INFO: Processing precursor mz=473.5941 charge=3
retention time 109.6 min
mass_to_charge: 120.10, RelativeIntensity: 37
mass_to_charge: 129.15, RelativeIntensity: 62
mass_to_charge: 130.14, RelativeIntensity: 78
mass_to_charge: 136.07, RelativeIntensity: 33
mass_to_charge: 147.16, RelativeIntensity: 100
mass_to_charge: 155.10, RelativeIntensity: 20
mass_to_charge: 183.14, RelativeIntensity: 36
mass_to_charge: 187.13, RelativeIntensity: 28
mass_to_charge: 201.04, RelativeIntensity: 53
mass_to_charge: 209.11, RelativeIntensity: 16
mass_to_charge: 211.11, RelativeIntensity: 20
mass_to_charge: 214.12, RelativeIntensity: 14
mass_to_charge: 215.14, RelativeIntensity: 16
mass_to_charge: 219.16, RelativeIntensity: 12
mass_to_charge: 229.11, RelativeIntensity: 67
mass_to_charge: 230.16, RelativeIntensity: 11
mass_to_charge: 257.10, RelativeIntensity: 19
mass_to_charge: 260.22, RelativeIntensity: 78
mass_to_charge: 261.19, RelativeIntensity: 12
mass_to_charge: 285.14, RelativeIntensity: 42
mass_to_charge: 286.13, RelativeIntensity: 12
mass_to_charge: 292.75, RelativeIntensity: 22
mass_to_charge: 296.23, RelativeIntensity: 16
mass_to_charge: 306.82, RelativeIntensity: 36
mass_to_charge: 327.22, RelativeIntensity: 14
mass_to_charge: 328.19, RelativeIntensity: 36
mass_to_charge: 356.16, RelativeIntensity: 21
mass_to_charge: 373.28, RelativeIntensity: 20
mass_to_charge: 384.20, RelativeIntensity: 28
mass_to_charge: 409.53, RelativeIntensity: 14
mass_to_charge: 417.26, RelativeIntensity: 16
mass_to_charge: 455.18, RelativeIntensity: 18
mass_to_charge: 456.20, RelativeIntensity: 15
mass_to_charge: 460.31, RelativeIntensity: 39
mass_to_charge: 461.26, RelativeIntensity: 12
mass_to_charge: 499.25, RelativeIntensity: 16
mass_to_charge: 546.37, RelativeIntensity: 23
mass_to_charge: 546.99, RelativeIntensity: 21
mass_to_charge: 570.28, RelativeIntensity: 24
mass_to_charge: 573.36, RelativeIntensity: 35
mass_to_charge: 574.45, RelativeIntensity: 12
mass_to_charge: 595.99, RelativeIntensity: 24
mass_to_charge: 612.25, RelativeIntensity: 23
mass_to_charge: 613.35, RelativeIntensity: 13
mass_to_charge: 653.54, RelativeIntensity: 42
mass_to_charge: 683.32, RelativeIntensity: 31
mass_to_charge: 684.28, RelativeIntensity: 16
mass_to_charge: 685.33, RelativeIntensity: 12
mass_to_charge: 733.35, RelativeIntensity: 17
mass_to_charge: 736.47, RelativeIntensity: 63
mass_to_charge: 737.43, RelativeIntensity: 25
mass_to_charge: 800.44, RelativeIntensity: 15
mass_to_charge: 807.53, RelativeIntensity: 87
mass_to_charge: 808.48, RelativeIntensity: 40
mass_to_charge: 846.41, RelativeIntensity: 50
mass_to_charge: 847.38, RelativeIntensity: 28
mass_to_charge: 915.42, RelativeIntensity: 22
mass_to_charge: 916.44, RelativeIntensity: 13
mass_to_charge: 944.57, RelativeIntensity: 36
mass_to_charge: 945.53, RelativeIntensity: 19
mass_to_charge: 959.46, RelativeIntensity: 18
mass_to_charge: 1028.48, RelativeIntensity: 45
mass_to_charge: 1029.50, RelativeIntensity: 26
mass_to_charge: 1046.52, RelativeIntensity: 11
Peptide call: (+42.01)-ADVFHAYLSLLK
Estimated confidence: 85%
Runners-up: nothing close
Modified residues: acetylation on the N-terminus
Matched intensity: 64%
Backbone bonds with an ion: 11 of 11
Observed mass: 1417.760 Da
Order taken from the database: none
Peak assignments: 120.10: immonium F | 129.15: y1-H2O | 136.07: immonium Y | 147.16: y1 | 187.13: y3^2 | 201.04: a2 | 211.11: b2-H2O | 229.11: b2 | 260.22: y2 | 306.82: b5^2 | 328.19: b3 | 373.28: y3 | 460.31: y4 | 461.26: y4 isotope | 546.37: y9^2 | 573.36: y5 | 574.45: y5 isotope | 595.99: y10^2 | 612.25: b5 | 653.54: y11^2 | 683.32: b6 | 684.28: b6 isotope | 736.47: y6 | 737.43: y6 isotope | 807.53: y7 | 808.48: y7 isotope | 846.41: b7 | 847.38: b7 isotope | 944.57: y8 | 945.53: y8 isotope | 959.46: b8 | 1046.52: b9

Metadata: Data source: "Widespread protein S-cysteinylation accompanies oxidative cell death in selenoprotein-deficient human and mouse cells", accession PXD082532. The study's record names Homo sapiens and Mus musculus. Digestion was done with trypsin. Spectra from Orbitrap Fusion Lumos, fragmentation method HCD. Low-resolution MS/MS; allow 0.5 m/z on fragment masses.